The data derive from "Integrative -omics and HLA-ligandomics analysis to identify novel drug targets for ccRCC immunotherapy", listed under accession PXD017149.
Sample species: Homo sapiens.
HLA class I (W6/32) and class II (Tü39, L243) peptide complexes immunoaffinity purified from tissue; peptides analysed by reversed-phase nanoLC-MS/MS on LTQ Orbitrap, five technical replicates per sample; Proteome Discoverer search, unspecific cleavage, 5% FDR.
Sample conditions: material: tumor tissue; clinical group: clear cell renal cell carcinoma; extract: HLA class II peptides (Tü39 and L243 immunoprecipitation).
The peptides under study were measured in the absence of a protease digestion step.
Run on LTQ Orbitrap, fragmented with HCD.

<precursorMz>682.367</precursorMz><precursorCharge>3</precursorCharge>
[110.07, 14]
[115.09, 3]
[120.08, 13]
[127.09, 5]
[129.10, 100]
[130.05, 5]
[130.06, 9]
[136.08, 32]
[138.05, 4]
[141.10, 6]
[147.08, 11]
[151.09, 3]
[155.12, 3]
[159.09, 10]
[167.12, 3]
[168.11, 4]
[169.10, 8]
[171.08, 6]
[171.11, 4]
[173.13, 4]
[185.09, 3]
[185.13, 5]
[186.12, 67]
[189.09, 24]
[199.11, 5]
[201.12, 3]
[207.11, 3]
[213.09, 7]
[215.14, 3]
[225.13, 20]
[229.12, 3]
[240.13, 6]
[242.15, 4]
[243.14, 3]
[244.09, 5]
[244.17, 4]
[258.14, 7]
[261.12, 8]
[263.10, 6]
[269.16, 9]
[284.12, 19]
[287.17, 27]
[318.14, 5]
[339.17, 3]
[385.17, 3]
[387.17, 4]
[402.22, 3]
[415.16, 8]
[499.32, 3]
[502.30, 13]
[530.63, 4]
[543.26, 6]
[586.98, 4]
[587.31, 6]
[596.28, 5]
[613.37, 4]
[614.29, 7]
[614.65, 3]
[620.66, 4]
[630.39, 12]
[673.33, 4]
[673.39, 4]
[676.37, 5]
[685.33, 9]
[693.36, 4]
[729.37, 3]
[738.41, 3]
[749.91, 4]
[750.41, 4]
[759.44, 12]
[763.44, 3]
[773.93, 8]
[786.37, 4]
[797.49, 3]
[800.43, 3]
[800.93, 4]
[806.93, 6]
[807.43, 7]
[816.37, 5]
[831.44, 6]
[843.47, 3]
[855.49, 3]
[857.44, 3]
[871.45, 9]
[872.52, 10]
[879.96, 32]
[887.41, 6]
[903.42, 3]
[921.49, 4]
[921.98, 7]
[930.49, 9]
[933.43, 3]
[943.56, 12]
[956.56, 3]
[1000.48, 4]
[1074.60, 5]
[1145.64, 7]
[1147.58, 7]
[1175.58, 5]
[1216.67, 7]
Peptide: GKTPDAMKAAMALEKKLNQ
Estimated probability: 99%
Alternatives: -
Mods: none; Formula: C87H153N25O27S2; Calculated monoisotopic mass: 2044.0809 Da; Backbone bonds with an ion: 15 of 18; Source protein: Ferritin light chain (FTL, P02792); Organism: Homo sapiens; Precursor neutral mass: 2044.079 Da
Assignments:
y1-NH3	130.05
y1	147.08
b2-H2O	168.11
b2-NH3	169.10
b2	186.12
y2-NH3	244.09
y2	261.12
b3-H2O	269.16
internal-PDA	284.12
b3	287.17
internal-TPDA	385.17
internal-AMKA	402.22
internal-PDAM	415.16
internal-LEKK	499.32
y4	502.30
b11-NH3^2+	543.26
y16^3+	586.98
y16^3+ iso1	587.31
y5-NH3	613.37
internal-PDAMKA	614.29
y17^3+	620.66
y5	630.39
parent-H2O^3+	676.37
y13^2+	738.41
y6	759.44
y14^2+	773.93
y15^2+	831.44
y7-NH3	855.49
y16-NH3^2+	871.45
y7	872.52
y16^2+	879.96
y17-H2O^2+	921.49
y17-NH3^2+	921.98
y17^2+	930.49
y8	943.56
y9	1074.60
y10	1145.64
y11	1216.67